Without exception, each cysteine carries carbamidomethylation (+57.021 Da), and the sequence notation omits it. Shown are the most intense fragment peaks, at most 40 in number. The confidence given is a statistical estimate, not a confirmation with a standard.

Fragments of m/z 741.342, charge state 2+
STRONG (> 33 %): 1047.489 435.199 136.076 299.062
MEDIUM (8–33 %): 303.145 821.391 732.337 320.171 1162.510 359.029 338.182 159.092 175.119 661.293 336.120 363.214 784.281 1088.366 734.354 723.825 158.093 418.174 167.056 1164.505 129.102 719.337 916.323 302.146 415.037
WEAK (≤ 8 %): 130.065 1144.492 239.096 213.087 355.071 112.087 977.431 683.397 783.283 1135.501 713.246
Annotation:
- y1 +R, 175.12
- y7, 734.35
- y8 +S, 821.39
- y10 +PE, 1047.49
- y11 +D, 1162.51
- b2 +YR, 320.17
- b3 +D, 435.20
- b5 +PE, 661.29
- b9, 977.43
- y1-NH3, 158.09
- y3-NH3, 302.15
- y11-H2O, 1144.49
- b2-NH3, 303.15
- b3-NH3, 418.17
- precursor-H2O²⁺, 732.34
- DP internal, 213.09
- imm(R-NH3), 112.09
- imm(Y), 136.08
- imm(W), 159.09
Putative IDs:
* YRDPESGATWSGR (prob. 0.99)
Mods: none; Formula: C63H92N20O22; Calculated monoisotopic mass: 1480.6695 Da; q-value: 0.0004; Source protein: H-NS histone family protein (C7S16_3828, A0AAW9D6T7); Position in protein: 68-80; Observed mass: 1480.669 Da

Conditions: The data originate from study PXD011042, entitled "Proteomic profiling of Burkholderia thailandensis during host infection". The study's record names Homo sapiens and Burkholderia thailandensis. Sample details: extract: total lysate (input); fraction: gel band 10. The digest was prepared with trypsin. The data come from Q Exactive.